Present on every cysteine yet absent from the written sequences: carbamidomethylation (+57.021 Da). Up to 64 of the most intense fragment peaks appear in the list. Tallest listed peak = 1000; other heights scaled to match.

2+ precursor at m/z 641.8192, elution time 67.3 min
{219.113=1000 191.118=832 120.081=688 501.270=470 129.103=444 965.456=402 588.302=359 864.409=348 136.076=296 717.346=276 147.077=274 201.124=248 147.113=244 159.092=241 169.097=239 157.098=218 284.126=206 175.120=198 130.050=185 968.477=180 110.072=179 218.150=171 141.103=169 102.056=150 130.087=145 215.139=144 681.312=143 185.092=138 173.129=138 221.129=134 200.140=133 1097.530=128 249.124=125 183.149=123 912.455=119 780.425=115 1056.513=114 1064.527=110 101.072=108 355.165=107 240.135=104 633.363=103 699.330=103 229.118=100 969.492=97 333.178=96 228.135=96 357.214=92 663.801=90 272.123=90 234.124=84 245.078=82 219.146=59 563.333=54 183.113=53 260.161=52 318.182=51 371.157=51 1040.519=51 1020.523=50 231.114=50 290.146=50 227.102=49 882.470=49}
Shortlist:
#1 AFVTFESPADAK [0.99]
PTMs: none
Explained intensity: 65%
Bonds covered: 9 of 11
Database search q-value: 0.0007
Measured neutral mass: 1281.624 Da
Cleavage: one end was not made by the enzyme
Residues whose order the peaks leave open: A1-F2, P8-A9
Peak identities: 102.06 is imm E | 120.08 is imm F | 129.10 is y1-H2O | 130.09 is y1-NH3 | 141.10 is int PA-CO | 147.11 is y1 | 157.10 is int SP-CO | 169.10 is int PA | 185.09 is int SP | 191.12 is a2 | 200.14 is y2-H2O | 201.12 is y2-NH3 | 218.15 is y2 | 219.11 is b2 | 221.13 is int TF-CO | 231.11 is int TF-H2O | 249.12 is int TF | 284.13 is int PAD | 318.18 is b3 | 333.18 is y3 | 355.17 is int PADA | 371.16 is int SPAD | 501.27 is y5 | 588.30 is y6 | 699.33 is y7-H2O | 717.35 is y7 | 864.41 is y8 | 965.46 is y9 | 1064.53 is y10

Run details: The sample analysed here came from Homo sapiens. Experimental condition: material: brain tumor tissue; clinical group: meningioma. Protein cleavage by trypsin. The mass spectrometer used was Q Exactive, with HCD as the fragmentation method.